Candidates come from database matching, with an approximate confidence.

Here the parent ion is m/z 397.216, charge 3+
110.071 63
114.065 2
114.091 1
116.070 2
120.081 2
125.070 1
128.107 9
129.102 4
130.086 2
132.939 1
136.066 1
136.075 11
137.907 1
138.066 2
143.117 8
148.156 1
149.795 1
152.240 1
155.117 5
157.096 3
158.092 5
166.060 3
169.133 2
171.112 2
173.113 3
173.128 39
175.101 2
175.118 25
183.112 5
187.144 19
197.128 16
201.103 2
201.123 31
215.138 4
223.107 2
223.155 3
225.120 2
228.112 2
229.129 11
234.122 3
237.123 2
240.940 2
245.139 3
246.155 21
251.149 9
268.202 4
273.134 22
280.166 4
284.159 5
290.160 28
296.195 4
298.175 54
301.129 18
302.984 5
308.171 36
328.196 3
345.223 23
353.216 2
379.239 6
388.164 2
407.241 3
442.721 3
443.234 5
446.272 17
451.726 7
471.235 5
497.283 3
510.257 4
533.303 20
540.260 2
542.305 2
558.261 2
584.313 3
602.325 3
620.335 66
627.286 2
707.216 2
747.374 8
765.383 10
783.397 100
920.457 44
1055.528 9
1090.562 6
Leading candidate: VGLHYSSTVAR
Confidence: 0.99
Other contenders: nothing close
Modifications: none
Formula: C52H84N16O16
Calculated monoisotopic mass: 1188.6251 Da
Intensity explained: 71%
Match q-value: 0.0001
Observed mass: 1188.626 Da
Residues the ladder does not order: none
Ion assignments:
110.071  H immonium
129.102  a2
136.075  Y immonium
143.117  int(GL-CO)
157.096  b2
158.092  y1-NH3
171.112  int(GL)
173.128  int(TV-CO)
175.118  y1
183.112  int(TV-H2O)
201.123  int(TV)
223.155  int(LH-CO)
229.129  y2-NH3
246.155  y2
251.149  int(LH)
273.134  int(HY-CO)
301.129  int(HY)
308.171  int(GLH)
328.196  y3-NH3
345.223  y3
388.164  int(HYS)
407.241  b4
446.272  y4
451.726  y8-H2O²⁺
471.235  int(GLHY)
533.303  y5
602.325  y6-H2O
620.335  y6
765.383  y7-H2O
783.397  y7
920.457  y8
1090.562  y10

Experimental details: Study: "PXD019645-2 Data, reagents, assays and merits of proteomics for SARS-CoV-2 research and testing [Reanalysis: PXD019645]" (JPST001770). Protein digestion was performed with trypsin. Which instrument? Orbitrap Fusion Lumos.